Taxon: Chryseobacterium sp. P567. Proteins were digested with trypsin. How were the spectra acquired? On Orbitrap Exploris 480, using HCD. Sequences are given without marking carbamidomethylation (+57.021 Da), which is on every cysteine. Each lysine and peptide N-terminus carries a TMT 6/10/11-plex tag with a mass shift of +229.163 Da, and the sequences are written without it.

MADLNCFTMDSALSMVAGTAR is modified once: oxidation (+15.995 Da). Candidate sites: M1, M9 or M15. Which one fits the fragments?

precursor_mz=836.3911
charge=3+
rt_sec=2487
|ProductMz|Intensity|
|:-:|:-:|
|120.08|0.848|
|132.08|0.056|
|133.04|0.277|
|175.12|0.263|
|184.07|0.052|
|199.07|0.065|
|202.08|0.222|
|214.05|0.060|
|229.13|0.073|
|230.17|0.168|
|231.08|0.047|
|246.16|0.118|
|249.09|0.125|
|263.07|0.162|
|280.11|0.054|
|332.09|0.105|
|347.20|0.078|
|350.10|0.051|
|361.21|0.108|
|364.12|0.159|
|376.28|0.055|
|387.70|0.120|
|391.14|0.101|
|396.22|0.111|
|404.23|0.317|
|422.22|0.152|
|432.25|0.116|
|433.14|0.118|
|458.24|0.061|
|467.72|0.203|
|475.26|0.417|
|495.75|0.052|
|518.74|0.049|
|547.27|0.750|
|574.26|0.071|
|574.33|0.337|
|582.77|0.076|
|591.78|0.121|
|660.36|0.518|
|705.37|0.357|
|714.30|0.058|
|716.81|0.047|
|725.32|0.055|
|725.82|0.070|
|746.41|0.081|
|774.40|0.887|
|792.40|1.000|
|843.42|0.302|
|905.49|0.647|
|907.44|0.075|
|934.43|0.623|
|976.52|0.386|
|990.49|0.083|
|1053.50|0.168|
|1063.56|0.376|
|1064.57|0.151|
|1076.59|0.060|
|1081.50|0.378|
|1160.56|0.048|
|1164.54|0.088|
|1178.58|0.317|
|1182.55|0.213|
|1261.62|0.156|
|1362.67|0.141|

The modification is on M9: MADLNCFTM[+15.9949]DSALSMVAGTAR. Ion evidence (y(8) at 792.40, y(9) at 905.49 and y(10) at 976.52) fits M9, not M15. The ion evidence from b(3) at 547.27, b(4) at 660.36 and b(6) at 934.43 matches a modified M9 and not a modification on M1.

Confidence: 0.99
Peak identities:
| m/z | ion |
|---|---|
| 175.12 | y(1) |
| 246.16 | y(2) |
| 347.20 | y(3) |
| 404.23 | y(4) |
| 475.26 | y(5) |
| 574.33 | y(6) |
| 705.37 | y(7) |
| 792.40 | y(8) |
| 905.49 | y(9) |
| 976.52 | y(10) |
| 1063.56 | y(11) |
| 1178.58 | y(12) |
| 361.21 | b(1) |
| 432.25 | b(2) |
| 547.27 | b(3) |
| 660.36 | b(4) |
| 774.40 | b(5) |
| 934.43 | b(6) |
| 1081.50 | b(7) |
| 1182.55 | b(8) |
| 229.13 | y(2)-17 |
| 458.24 | y(5)-17 |
| 1160.56 | y(12)-18 |
| 1261.62 | y(13)-64 |
| 1362.67 | y(14)-64 |
| 1164.54 | b(8)-18 |
| 746.41 | a(5) |
| 1053.50 | a(7) |
| 231.08 | internal-TM[+15.9949]-18 |
| 249.09 | internal-TM[+15.9949] |
| 263.07 | internal-M[+15.9949]D |
| 332.09 | internal-M[+15.9949]DS-18 |
| 350.10 | internal-M[+15.9949]DS |
| 364.12 | internal-TM[+15.9949]D |
| 120.08 | immonium F |
| 133.04 | immonium C(cam) |
| 230.17 | tag ion |